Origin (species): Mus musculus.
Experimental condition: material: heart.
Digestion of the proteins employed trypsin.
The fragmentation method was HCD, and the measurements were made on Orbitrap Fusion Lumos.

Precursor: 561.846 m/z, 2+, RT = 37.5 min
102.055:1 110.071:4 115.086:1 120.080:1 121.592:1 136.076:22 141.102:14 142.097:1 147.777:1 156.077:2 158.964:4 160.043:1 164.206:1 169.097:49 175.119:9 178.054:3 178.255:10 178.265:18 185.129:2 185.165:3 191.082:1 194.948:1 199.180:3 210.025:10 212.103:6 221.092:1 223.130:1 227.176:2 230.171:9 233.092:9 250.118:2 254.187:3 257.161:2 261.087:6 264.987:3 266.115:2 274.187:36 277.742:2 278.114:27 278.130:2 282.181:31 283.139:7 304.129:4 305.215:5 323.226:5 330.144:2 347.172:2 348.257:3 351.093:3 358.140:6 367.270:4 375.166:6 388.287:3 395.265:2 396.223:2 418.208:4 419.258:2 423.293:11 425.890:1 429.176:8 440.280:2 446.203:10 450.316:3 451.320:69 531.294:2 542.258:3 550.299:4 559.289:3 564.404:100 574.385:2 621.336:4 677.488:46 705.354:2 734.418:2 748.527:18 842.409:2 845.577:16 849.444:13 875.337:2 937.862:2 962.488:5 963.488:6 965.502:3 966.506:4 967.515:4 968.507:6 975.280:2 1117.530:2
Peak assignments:
m/z 451.320: y1 +K(+304.21)
m/z 564.404: y2 +I
m/z 677.488: y3 +I
m/z 748.527: y4 +A
m/z 845.577: y5 +P
m/z 423.293: y5++
m/z 278.114: b2 +YN
m/z 375.166: b3 +P
m/z 446.203: b4 +A
m/z 559.289: b5 +I
m/z 261.087: b2-NH3
m/z 358.140: b3-NH3
m/z 429.176: b4-NH3
m/z 542.258: b5-NH3
m/z 250.118: a2
m/z 347.172: a3
m/z 418.208: a4
m/z 531.294: a5
m/z 141.102: int(PA-CO)
m/z 169.097: int(PA)
m/z 185.129: int(AI)
m/z 199.180: int(II-CO)
m/z 212.103: int(NP)
m/z 227.176: int(II)
m/z 282.181: int(PAI)
m/z 283.139: int(NPA)
m/z 395.265: int(PAII)
m/z 396.223: int(NPAI)
m/z 136.076: imm. Y
m/z 305.215: cleaved tag
Likeliest peptide: YNPAIIK(+304.21) - 0.95
Modified residues: a TMTpro tag on K7
Elemental formula: C47[13C]7H88N10[15N]2O13
Monoisotopic mass: 1121.6769 Da
Explained intensity: 66%
Bond coverage: 5 of 6
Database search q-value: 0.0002
Protein match: Complement component C8 beta chain (C8b, Q8BH35)
Residues: 457-463
Protein's organism: Mus musculus
Precursor neutral mass: 1121.677 Da
Order not shown by the fragments: Y1-N2